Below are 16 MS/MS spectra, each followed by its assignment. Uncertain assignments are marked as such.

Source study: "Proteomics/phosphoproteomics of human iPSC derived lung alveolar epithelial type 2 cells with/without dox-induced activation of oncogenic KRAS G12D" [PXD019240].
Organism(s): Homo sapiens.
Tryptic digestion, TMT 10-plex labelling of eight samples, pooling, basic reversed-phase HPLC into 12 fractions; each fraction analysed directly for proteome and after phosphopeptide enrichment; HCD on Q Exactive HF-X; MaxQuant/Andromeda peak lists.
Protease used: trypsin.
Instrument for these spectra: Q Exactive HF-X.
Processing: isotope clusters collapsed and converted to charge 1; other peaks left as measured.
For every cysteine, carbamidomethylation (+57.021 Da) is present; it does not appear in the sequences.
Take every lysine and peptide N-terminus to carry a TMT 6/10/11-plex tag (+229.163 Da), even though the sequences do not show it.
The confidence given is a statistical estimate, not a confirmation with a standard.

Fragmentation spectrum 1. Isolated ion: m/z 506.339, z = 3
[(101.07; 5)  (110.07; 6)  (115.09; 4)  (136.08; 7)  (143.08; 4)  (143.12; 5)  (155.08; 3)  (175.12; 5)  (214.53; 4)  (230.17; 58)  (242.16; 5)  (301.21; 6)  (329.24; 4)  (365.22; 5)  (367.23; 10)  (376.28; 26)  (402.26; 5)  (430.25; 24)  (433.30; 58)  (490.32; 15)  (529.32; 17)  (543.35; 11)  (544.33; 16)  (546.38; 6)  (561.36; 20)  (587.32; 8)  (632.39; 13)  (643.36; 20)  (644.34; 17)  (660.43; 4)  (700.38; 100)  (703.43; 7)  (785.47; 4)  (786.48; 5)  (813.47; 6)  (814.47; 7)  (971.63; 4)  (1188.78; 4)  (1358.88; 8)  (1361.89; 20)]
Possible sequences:
* VVAKDGLK - 35%
* LKPSSLGK - 5%
* other - 60%
More than one peptide fits the precursor and some of the fragments.
Observed mass: 1515.995 Da
Annotated peaks for the leading candidate: 230.17 -> intact tag | 329.24 -> b1 | 376.28 -> y1 | 546.38 -> y3 | 971.63 -> b5 | 1188.78 -> y7

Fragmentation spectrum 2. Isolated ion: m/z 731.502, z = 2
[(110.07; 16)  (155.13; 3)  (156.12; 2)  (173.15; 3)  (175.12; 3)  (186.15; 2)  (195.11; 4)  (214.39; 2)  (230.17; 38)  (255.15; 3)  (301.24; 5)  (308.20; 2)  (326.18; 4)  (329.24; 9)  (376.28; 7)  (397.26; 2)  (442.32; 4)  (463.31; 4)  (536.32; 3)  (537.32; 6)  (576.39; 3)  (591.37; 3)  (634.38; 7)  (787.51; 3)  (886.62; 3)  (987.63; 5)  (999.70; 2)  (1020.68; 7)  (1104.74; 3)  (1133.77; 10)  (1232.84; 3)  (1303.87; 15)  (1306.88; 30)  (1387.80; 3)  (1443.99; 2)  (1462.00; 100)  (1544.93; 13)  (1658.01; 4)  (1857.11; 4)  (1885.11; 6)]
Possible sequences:
* VISKLSK - 75%
* other - 25%
Observed mass: 1460.989 Da
Annotated peaks: 230.17 -> intact tag | 301.24 -> a1 | 329.24 -> b1 | 376.28 -> y1 | 442.32 -> b2 | 463.31 -> y2 | 576.39 -> y3 | 886.62 -> b4 | 999.70 -> b5 | 1020.68 -> y5 | 1133.77 -> y6 | 1462.00 -> precursor

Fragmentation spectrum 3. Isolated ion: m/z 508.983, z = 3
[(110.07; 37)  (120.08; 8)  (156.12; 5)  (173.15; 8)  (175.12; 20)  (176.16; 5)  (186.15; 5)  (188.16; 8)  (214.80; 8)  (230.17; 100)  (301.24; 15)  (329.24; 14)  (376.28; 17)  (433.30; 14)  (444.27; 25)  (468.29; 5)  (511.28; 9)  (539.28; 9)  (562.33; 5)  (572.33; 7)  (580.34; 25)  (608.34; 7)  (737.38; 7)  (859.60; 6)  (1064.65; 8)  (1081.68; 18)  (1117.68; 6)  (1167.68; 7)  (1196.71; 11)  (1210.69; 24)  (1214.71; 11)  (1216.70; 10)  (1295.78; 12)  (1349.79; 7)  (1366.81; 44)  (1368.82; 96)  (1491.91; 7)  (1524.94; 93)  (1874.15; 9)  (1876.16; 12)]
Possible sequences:
* VDQYKGK - 85%
* other - 15%
Formula: C61[13C]12H120N13[15N]3O18
Monoisotopic mass: 1523.9280 Da
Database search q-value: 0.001
From protein: Thioredoxin domain-containing protein 5 (TXNDC5, Q8NBS9)
Taxon: Homo sapiens
Observed mass: 1523.927 Da
Annotated peaks: 230.17 -> intact tag | 301.24 -> a1 | 329.24 -> b1 | 376.28 -> y1 | 433.30 -> y2 | 444.27 -> b2 | 572.33 -> b3 | 1064.65 -> y5-NH3 | 1081.68 -> y5 | 1196.71 -> y6 | 1524.94 -> precursor

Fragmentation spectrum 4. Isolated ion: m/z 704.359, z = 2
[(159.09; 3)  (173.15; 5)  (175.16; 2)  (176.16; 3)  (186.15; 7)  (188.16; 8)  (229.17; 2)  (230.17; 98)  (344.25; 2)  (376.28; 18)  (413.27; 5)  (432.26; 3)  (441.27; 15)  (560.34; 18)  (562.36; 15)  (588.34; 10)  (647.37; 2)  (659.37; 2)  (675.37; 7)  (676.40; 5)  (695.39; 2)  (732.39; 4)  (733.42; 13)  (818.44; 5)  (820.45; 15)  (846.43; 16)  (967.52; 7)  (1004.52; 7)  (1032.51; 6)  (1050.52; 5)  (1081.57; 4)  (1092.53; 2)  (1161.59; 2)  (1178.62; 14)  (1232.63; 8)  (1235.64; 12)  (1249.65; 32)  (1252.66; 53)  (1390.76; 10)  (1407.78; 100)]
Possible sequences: none found
Observed mass: 1406.703 Da

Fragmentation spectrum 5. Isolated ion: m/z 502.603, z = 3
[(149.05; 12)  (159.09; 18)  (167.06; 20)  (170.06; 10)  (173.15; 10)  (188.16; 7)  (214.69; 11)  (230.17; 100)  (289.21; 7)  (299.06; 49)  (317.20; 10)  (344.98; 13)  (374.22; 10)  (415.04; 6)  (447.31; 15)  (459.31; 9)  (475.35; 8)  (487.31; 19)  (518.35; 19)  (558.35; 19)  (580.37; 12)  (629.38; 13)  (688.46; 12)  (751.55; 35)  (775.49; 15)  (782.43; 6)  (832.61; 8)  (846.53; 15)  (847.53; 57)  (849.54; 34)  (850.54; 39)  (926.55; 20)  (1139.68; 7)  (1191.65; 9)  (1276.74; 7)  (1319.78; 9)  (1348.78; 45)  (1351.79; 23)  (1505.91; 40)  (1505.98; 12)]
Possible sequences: not identified
Observed mass: 1504.787 Da

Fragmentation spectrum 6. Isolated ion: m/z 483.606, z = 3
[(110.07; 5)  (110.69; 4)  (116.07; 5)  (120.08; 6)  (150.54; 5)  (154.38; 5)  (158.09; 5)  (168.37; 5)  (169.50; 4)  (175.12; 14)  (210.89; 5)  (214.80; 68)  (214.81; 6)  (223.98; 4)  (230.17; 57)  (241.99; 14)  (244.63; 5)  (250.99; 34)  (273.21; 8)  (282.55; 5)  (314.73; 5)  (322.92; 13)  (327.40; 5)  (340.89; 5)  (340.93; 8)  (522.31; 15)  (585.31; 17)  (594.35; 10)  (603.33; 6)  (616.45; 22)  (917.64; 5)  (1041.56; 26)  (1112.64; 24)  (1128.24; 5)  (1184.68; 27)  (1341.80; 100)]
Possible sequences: no peptide assigned
Observed mass: 1447.796 Da

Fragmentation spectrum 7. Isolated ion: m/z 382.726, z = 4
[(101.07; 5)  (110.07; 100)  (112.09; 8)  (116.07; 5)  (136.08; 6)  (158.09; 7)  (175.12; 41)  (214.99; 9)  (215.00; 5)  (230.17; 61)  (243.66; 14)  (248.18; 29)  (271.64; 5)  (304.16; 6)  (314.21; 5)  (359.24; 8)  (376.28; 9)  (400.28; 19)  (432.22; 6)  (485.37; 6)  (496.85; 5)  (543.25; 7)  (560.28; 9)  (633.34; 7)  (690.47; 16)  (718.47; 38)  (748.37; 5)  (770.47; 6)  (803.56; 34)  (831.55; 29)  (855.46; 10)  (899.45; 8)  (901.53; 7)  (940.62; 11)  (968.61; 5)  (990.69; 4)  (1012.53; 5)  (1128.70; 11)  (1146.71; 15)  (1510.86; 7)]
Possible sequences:
* MKLHQQER - 98%
Formula: C60[13C]8H116N18[15N]2O17S
Monoisotopic mass: 1526.8757 Da
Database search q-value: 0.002
From protein: Kinesin-like protein KIF14 (KIF14, Q15058)
Taxon: Homo sapiens
Observed mass: 1526.875 Da
Annotated peaks: 101.07 -> imm Q | 110.07 -> imm H | 112.09 -> imm R-NH3 | 158.09 -> y1-NH3 | 175.12 -> y1 | 230.17 -> intact tag | 271.64 -> y4-H2O++ | 304.16 -> y2 | 432.22 -> y3 | 543.25 -> y4-NH3 | 560.28 -> y4 | 690.47 -> a2 | 718.47 -> b2 | 803.56 -> a3 | 831.55 -> b3 | 940.62 -> a4 | 968.61 -> b4

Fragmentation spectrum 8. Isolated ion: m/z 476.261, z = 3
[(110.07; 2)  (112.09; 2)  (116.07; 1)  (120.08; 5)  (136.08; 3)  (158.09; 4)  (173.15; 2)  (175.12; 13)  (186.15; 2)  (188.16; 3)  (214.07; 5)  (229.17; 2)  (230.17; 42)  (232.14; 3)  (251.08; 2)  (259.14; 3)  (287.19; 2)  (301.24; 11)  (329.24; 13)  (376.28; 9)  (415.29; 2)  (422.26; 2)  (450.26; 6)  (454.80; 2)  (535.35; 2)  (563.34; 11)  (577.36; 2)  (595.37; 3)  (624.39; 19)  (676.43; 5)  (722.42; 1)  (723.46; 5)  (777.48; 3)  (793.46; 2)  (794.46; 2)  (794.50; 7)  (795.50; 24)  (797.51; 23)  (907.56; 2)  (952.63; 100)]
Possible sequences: unassigned
Observed mass: 1425.761 Da

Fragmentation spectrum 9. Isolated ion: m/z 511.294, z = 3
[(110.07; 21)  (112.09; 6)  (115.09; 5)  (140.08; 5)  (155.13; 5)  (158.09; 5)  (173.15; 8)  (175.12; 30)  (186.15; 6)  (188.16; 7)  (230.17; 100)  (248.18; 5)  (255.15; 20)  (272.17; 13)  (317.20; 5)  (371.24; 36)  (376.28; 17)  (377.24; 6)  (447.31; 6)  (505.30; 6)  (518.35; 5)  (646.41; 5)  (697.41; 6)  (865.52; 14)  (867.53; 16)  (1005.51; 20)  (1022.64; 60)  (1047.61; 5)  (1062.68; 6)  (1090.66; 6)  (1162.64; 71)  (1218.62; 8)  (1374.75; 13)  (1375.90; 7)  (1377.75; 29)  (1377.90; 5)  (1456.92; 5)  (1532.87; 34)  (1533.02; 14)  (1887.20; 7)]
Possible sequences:
* CGKLEDVPR - 75%
* other - 25%
Observed mass: 1530.860 Da
Annotated peaks: 112.09 -> imm R-NH3 | 158.09 -> y1-NH3 | 175.12 -> y1 | 230.17 -> intact tag | 255.15 -> y2-NH3 | 272.17 -> y2 | 371.24 -> y3 | 505.30 -> precursor-H2O+++

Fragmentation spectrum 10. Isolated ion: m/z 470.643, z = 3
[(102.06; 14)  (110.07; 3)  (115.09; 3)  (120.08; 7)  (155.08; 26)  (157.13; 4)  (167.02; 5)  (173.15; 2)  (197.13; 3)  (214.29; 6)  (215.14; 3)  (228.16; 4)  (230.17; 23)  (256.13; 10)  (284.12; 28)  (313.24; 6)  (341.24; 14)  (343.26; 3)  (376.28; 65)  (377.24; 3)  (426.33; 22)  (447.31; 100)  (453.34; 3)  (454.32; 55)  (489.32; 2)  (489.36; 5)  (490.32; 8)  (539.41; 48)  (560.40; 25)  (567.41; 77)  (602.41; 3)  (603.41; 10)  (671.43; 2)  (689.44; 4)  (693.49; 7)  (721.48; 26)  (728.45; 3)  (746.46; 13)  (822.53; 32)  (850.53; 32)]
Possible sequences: unknown
Observed mass: 1408.907 Da

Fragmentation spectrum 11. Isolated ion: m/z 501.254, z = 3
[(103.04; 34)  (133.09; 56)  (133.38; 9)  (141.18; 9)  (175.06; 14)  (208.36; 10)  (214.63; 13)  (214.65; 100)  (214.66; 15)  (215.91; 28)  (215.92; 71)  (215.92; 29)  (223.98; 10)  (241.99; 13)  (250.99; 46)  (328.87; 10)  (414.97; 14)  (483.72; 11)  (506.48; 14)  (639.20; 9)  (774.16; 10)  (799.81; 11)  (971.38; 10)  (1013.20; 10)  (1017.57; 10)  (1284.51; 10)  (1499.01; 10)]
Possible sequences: no peptide assigned
Observed mass: 1500.740 Da

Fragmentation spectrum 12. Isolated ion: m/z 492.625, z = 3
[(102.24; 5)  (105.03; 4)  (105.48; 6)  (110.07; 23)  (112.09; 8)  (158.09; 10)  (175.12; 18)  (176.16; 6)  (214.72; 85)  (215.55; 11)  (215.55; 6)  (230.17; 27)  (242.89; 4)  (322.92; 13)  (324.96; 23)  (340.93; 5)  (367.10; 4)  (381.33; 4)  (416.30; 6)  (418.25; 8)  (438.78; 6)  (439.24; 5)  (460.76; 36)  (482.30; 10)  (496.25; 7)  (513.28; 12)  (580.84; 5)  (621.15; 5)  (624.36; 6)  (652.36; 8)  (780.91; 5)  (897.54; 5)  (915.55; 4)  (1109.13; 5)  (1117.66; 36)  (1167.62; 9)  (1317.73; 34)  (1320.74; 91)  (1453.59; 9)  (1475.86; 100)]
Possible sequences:
* STTKSPGPSR - 85%
* other - 15%
Formula: C57[13C]8H112N16[15N]2O20
Monoisotopic mass: 1474.8509 Da
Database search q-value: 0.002
From protein: Serine/threonine-protein kinase DCLK1 (DCLK1, O15075)
Taxon: Homo sapiens
Observed mass: 1474.853 Da
Annotated peaks: 112.09 -> imm R-NH3 | 158.09 -> y1-NH3 | 175.12 -> y1 | 230.17 -> intact tag | 418.25 -> b2 | 438.78 -> b4++ | 482.30 -> b5++ | 496.25 -> y5-NH3 | 513.28 -> y5 | 1117.66 -> b7 | 1475.86 -> precursor

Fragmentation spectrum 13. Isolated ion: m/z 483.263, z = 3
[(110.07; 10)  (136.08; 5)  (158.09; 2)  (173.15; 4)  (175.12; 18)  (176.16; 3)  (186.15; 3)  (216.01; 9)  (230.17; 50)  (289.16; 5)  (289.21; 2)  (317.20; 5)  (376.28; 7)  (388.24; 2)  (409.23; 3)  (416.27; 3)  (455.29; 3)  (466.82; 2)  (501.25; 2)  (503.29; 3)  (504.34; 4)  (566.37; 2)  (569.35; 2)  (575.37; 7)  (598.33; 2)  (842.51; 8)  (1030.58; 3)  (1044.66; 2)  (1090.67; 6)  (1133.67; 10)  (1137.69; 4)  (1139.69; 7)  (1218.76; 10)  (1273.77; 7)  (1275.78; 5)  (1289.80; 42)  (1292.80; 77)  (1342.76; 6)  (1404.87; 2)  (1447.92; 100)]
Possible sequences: no reliable match
Observed mass: 1446.767 Da

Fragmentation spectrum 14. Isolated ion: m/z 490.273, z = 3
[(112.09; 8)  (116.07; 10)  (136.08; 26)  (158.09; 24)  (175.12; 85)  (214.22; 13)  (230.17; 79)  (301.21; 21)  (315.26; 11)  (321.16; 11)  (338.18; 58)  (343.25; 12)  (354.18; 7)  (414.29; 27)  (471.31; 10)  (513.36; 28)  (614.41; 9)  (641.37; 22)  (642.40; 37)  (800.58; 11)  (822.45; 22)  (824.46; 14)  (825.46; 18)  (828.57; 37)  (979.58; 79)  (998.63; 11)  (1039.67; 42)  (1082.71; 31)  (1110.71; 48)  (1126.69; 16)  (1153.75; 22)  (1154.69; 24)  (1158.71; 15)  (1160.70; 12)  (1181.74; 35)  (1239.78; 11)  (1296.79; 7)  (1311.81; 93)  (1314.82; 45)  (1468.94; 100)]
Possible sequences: no peptide assigned
Observed mass: 1467.797 Da

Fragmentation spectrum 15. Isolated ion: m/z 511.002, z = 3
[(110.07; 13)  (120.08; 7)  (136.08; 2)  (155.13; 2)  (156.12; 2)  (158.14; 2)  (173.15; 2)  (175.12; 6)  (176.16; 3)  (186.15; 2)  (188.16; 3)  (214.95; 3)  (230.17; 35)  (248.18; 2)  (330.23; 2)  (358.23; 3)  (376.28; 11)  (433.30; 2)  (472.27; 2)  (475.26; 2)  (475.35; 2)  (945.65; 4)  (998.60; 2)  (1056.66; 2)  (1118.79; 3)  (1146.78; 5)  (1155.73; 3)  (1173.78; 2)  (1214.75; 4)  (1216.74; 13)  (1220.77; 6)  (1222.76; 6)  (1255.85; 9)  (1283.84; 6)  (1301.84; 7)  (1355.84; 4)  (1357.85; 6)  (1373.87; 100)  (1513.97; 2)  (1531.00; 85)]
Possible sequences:
* QNLNKVK - 65%
* other - 35%
Observed mass: 1529.984 Da
Annotated peaks: 230.17 -> intact tag | 330.23 -> a1 | 358.23 -> b1 | 376.28 -> y1 | 472.27 -> b2 | 475.35 -> y2 | 1056.66 -> b5 | 1155.73 -> b6 | 1173.78 -> y6 | 1531.00 -> precursor

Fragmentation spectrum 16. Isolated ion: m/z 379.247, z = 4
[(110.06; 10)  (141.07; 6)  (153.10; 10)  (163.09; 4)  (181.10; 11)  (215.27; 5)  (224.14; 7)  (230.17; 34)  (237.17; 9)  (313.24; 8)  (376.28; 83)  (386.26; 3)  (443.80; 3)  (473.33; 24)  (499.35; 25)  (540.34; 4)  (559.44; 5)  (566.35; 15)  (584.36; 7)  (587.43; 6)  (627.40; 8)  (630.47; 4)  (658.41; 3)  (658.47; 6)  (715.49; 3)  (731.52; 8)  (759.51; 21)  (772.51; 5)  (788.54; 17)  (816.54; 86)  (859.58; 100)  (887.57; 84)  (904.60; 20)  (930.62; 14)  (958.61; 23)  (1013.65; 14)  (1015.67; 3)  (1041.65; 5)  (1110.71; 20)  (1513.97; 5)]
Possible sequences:
* KQTQPPK - 70%
* KQTPQPK - 5%
* other - 25%
The order of two neighbouring residues is in doubt.
Observed mass: 1512.959 Da
Annotated peaks for the leading candidate: 230.17 -> intact tag | 237.17 -> y2++ | 376.28 -> y1 | 473.33 -> y2 | 559.44 -> a1 | 587.43 -> b1 | 715.49 -> b2 | 788.54 -> a3 | 816.54 -> b3 | 1013.65 -> a5 | 1041.65 -> b5 | 1513.97 -> precursor